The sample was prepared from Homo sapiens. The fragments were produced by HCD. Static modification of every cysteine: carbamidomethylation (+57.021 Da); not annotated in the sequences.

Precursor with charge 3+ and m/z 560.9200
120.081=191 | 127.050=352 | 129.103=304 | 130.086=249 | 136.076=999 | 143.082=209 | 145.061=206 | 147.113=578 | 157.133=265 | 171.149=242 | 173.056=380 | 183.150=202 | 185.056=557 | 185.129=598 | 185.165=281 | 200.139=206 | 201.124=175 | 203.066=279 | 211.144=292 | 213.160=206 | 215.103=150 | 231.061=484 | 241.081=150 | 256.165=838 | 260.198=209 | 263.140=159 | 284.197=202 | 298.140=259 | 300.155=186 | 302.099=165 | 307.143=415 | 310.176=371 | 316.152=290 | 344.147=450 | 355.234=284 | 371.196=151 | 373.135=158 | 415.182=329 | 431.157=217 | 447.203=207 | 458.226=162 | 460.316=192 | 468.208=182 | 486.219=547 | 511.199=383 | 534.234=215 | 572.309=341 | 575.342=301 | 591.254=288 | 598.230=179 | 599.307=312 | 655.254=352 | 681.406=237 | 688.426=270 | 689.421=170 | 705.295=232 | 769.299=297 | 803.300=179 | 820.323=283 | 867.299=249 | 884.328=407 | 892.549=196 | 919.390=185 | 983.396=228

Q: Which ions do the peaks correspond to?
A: 147.11 y1 +K, 307.14 y2 +C, 511.20 y4 +GM[Oxidation], 598.23 y5 +S, 655.25 y6 +G, 769.30 y7 +N, 884.33 y8 +D, 983.40 y9 +V, 231.06 b2 +DD, 344.15 b3 +I, 415.18 b4 +A, 486.22 b5 +A, 599.31 b6 +L, 129.10 y1-H2O, 130.09 y1-NH3, 447.20 y4-CH4SO, 534.23 y5-CH4SO, 591.25 y6-CH4SO, 705.30 y7-CH4SO, 820.32 y8-CH4SO, 867.30 y8-NH3, 919.39 y9-CH4SO, 468.21 b5-H2O, 203.07 a2, 316.15 a3, 458.23 a5, 256.17 IAA internal, 284.20 ALV internal, 300.16 DIA internal, 355.23 AALV internal, 371.20 DIAA internal

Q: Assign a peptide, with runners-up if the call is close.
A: DDIAALVVDNGSGM[Oxidation]CK - 0.90